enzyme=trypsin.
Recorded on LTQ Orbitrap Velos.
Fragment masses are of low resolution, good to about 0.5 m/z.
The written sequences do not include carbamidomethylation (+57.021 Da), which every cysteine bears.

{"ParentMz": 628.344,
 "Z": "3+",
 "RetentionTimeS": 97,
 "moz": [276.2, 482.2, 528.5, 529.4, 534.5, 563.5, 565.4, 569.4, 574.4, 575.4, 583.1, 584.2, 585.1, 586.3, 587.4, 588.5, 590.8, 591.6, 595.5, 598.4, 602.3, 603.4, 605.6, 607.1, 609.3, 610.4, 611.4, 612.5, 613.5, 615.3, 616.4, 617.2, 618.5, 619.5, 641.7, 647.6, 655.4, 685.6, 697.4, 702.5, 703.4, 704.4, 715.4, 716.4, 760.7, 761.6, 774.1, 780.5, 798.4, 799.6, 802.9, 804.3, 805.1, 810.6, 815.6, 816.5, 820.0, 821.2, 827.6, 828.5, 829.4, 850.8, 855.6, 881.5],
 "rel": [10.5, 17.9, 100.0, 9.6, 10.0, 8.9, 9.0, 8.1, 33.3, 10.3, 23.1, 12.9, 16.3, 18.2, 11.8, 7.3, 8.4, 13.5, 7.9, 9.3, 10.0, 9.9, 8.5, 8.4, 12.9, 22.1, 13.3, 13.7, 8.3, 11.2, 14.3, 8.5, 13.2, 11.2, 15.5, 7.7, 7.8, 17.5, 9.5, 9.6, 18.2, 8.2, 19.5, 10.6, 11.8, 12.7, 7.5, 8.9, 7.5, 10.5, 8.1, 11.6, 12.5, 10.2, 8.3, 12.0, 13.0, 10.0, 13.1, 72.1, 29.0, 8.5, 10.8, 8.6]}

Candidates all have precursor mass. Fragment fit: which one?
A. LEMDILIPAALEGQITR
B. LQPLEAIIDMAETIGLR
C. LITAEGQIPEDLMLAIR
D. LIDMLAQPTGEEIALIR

A (LEMDILIPAALEGQITR). Matched b and y ions stand at 12 for A, 3 for B, 7 for C and 4 for D.

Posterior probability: 0.99
Fragment matches: [(276.2, "y2"), (528.5, "y10^2"), (534.5, "b10^2"), (574.4, "y5"), (575.4, "y5 iso1"), (585.1, "y11^2"), (602.3, "b5"), (655.4, "b12^2"), (697.4, "b6-H2O"), (703.4, "y6"), (704.4, "y6 iso1"), (715.4, "b6"), (716.4, "b6 iso1"), (798.4, "y7-H2O"), (816.5, "y7"), (828.5, "b7"), (829.4, "b7 iso1")]